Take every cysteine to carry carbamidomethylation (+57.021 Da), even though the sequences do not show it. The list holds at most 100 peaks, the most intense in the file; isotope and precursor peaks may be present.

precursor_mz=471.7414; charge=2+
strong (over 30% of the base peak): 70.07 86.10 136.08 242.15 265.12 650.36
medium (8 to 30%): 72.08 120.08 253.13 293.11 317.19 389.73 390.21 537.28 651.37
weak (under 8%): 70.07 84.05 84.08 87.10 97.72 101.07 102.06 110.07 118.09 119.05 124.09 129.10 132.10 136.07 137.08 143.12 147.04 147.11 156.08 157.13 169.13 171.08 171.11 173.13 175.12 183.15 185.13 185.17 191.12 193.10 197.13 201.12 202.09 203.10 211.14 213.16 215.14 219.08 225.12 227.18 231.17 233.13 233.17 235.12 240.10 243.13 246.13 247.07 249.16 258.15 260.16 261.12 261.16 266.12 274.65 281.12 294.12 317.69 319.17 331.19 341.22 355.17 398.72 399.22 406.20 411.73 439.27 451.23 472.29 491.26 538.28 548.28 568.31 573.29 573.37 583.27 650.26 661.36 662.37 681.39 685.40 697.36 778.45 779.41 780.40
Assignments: y1+ +R at 175.12, y3+ +GS at 319.17, y4+ +A at 390.21, y5+ +F at 537.28, y6+ +L at 650.36, y7+ +E at 779.41, b2+ +YE at 293.11, b3+ +L at 406.20, a2+ at 265.12, internal EL-CO at 215.14, internal EL-H2O at 225.12, internal LF-CO at 233.17, internal EL at 243.13, internal LF at 261.16, imm(E-H2O) at 84.05, imm(L/I) at 86.10, imm(E) at 102.06, imm(F) at 120.08, imm(Y) at 136.08, imm(L/I) isotope at 87.10, imm(Y) isotope at 137.08, a2+ isotope at 266.12, b2+ isotope at 294.12, y5+ isotope at 538.28, y6+ isotope at 651.37
Matches:
* YELFAGSR	99%
Mods: none
Formula: C43H63N11O13
Precursor error: +8.0 ppm
Share of listed intensity explained: 53%
Backbone bonds with an ion: 6 of 7
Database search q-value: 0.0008
Source protein: Reticulocalbin-3 (NEMVEDRAFT_v1g138173, A7SYP9)
Organism: Nematostella vectensis
Precursor neutral mass: 941.468 Da
Order not shown by the fragments: G6-S7

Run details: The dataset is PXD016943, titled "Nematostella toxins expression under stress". organism=Nematostella vectensis. Protein cleavage by trypsin. How were the spectra acquired? On Q Exactive, using HCD.